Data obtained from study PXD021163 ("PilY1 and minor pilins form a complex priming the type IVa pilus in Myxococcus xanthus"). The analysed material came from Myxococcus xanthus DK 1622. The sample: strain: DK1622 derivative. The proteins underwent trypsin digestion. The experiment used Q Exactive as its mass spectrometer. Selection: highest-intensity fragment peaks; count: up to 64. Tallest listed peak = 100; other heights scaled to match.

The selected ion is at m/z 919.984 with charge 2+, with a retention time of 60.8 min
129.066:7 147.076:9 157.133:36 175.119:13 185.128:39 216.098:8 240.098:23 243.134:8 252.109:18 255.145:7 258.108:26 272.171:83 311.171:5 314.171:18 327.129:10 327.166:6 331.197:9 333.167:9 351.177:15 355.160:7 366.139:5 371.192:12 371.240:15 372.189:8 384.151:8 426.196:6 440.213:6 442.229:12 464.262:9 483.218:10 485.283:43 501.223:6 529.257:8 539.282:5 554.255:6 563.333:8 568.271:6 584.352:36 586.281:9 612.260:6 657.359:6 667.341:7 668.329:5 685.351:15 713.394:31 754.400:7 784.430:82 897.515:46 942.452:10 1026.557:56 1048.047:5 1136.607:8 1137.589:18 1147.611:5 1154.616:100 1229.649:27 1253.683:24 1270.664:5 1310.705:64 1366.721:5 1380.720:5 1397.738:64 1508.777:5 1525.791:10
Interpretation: ALEQSGVQEIAEVNVPR
Probability correct: 0.99
Mods: none | Share of listed intensity explained: 82% | Bonds covered: 15 of 16 | Species: Myxococcus xanthus | Order taken from the database: A1-L2
Identified fragments: a2 = 157.133; y1 = 175.119; b2 = 185.128; internal QS = 216.098; internal EQ-H2O = 240.098; internal LE = 243.134; y2-NH3 = 255.145; internal EQ = 258.108; y2 = 272.171; internal NVP = 311.171; b3 = 314.171; internal LEQ = 371.192; y3 = 371.240; internal QSGV = 372.189; b4 = 442.229; y4 = 485.283; b5 = 529.257; b6-H2O = 568.271; y5 = 584.352; b6 = 586.281; a7 = 657.359; b7-H2O = 667.341; b7-NH3 = 668.329; b7 = 685.351; y6 = 713.394; y14-H2O^2 = 754.400; y7 = 784.430; y8 = 897.515; b9 = 942.452; y9 = 1026.557; y10-H2O = 1136.607; y10-NH3 = 1137.589; y10 = 1154.616; y11 = 1253.683; y12 = 1310.705; y13-NH3 = 1380.720; y13 = 1397.738; y14-NH3 = 1508.777; y14 = 1525.791
Likely also present: HNVLVVASASPTLTHPSQLTAQELSR/3 at m/z 919.50, with b2 = 252.109; b3 = 351.177; b4 = 464.262; b5 = 563.333; y11 = 1229.649